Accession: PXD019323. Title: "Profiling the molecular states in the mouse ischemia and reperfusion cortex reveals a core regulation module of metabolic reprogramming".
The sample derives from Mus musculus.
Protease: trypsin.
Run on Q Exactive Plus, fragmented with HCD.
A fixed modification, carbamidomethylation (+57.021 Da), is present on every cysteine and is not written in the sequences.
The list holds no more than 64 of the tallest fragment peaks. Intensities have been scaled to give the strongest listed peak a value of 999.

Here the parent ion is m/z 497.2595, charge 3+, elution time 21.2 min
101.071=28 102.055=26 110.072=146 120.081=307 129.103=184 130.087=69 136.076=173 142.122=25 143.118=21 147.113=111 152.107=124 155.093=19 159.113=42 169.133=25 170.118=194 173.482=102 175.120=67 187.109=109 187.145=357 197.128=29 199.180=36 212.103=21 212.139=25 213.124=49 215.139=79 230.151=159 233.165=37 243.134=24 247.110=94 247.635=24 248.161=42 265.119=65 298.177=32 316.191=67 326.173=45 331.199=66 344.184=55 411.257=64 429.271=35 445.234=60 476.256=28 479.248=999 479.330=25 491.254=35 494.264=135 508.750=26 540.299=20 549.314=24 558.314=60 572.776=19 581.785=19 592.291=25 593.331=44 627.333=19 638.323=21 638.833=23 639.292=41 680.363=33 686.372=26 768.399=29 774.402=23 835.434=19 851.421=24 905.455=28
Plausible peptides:
1) TLIEQHK(+86.04)EFMK (40%)
Precursor neutral mass: 1488.757 Da
Assigned peaks:
101.071,imm. Q
102.055,imm. E
110.072,imm. H
120.081,imm. F
129.103,y1-18
130.087,y1-17
147.113,y1
187.145,a2
197.128,b2-18
215.139,b2
491.254,parent-18^3
508.750,y7-17^2
572.776,y8-18^2
581.785,y8^2
638.323,y9^2
768.399,y5
905.455,y6